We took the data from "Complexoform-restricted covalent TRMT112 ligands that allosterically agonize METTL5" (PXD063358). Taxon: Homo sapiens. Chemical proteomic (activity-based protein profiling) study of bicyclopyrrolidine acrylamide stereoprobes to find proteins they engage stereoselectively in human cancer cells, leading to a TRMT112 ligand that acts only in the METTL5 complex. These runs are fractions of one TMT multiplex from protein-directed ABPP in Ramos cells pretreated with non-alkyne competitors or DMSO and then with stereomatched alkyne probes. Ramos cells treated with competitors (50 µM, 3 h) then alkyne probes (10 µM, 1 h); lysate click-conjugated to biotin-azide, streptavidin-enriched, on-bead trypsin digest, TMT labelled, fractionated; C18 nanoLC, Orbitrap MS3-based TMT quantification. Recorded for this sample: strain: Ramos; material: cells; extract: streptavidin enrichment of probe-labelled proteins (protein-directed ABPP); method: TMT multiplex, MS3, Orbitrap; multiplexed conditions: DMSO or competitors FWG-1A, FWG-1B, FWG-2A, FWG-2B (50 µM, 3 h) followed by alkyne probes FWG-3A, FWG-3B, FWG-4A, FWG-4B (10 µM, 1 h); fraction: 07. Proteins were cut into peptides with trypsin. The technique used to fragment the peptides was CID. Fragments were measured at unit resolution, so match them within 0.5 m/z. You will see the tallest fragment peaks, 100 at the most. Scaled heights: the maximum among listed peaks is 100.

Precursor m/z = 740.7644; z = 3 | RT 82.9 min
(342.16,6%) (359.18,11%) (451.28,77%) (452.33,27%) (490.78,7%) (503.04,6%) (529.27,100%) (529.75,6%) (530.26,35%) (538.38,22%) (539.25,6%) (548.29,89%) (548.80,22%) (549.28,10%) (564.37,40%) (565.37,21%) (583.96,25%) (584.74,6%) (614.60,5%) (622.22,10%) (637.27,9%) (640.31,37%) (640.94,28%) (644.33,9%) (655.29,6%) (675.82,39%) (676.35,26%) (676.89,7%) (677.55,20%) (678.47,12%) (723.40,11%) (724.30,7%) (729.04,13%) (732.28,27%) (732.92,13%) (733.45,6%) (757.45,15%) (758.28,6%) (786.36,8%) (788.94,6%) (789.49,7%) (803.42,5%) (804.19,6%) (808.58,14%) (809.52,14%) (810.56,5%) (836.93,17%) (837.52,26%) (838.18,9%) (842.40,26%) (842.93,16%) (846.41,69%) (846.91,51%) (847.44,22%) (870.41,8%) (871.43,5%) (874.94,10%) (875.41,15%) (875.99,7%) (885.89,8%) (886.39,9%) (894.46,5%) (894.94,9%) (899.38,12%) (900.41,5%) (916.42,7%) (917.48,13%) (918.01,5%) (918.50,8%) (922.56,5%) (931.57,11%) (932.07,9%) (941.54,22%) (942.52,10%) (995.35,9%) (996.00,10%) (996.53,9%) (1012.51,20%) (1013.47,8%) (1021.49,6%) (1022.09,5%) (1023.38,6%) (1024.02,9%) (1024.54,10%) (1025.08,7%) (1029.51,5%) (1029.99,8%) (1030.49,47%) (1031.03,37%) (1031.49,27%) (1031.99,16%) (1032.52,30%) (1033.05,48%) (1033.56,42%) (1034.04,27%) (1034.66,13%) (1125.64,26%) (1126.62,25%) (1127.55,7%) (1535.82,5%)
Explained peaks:
- y3-NH3, 342.16
- y3, 359.18
- b3^2, 490.78
- y5, 529.27
- b2, 548.29
- b5^2, 583.96
- b6^2, 640.31
- y6, 644.33
- b7^2, 675.82
- b8-H2O^2, 723.40
- b8^2, 732.28
- y7, 757.45
- y7 isotope, 758.28
- b9^2, 788.94
- y13^2, 836.93
- b10^2, 846.41
- y8, 870.41
- y8 isotope, 871.43
- b11^2, 875.41
- y14^2, 894.94
- b12-H2O^2, 922.56
- b12^2, 931.57
- y9, 941.54
- y9 isotope, 942.52
- b14^2, 1024.02
- y11, 1125.64
Best match: [+304.2071]-QDK[+304.2071]DAIAILDGIPSR [confident]
Mods: a TMTpro tag on the N-terminus and a TMTpro tag on K3
Calculated mass: 2219.2771 Da
Error: -2.6 ppm
Intensity explained: 34%
Bonds covered: 13 of 14
Measured neutral mass: 2219.271 Da
Order not shown by the fragments: P13-S14